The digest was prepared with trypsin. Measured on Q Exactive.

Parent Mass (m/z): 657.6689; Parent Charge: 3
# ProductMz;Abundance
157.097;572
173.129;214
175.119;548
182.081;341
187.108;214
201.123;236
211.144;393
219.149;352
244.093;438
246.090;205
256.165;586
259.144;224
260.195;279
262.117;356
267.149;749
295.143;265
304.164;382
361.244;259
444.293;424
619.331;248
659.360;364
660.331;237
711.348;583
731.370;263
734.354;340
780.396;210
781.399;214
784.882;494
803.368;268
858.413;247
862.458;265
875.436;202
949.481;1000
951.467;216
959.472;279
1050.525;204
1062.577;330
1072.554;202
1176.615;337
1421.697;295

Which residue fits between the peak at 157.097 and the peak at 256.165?
Difference 99.068, in line with valine (V) (residue mass 99.068).

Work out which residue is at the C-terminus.
Lysine, K.

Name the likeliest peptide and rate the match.
VGVFFGGMNISKDEETLK
Assignment confidence: near certain, 99%

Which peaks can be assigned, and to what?
157.097 = b2 | 173.129 = IS-CO internal | 201.123 = IS internal | 246.090 = MN internal | 256.165 = b3 | 260.195 = y2 | 262.117 = FGG internal | 267.149 = FF-CO internal | 295.143 = FF internal | 304.164 = GVF internal | 361.244 = y3 | 619.331 = y5 | 711.348 = y13++ | 734.354 = y6 | 784.882 = y14++ | 858.413 = y15++ | 862.458 = y7 | 949.481 = y8 | 1062.577 = y9 | 1176.615 = y10 | 1421.697 = y13

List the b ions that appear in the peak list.
b2 and b3.

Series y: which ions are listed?
y2, y3, y5, y6, y7, y8, y9, y10, y13, y14 and y15.

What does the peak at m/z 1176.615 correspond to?
m/z 1176.615 is y10: the last 10 residues (NISKDEETLK), charge 1+.

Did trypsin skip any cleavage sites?
Yes, 1: after K12.